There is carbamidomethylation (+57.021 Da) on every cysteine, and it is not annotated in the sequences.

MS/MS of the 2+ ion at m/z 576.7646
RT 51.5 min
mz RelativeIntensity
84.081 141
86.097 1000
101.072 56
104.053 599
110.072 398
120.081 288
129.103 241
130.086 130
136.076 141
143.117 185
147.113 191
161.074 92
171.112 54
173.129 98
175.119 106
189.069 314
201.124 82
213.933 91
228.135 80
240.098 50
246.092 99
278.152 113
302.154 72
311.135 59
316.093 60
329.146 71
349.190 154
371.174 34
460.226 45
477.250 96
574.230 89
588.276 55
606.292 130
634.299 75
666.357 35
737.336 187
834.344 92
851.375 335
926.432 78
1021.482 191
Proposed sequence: MGINMEQAMK
How sure: secure
Modified residues: none | Mass error: +0.8 ppm | Bond coverage: 9 of 9 | Neutral mass: 1151.515 Da | Residues the ladder does not order: none
Peak identities: 147.11 [y1]; 278.15 [y2]; 349.19 [y3]; 477.25 [y4]; 606.29 [y5]; 737.34 [y6]; 851.38 [y7]; 1021.48 [y9]; 189.07 [b2]; 302.15 [b3]; 129.10 [y1-H2O]; 130.09 [y1-NH3]; 460.23 [y4-NH3]; 588.28 [y5-H2O]; 834.34 [y7-NH3]; 161.07 [a2]; 143.12 [int GI-CO]; 171.11 [int GI]; 228.14 [int IN]; 246.09 [int NM]; 311.14 [int EQA-H2O]; 329.15 [int EQA]; 84.08 [Imm-K-NH3]; 86.10 [Imm-L/I]; 101.07 [Imm-Q]; 104.05 [Imm-M]

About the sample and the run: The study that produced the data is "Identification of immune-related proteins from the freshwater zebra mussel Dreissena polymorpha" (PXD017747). Source organism: Dreissena polymorpha. Digestion enzyme: trypsin. Acquisition was done on Q Exactive HF.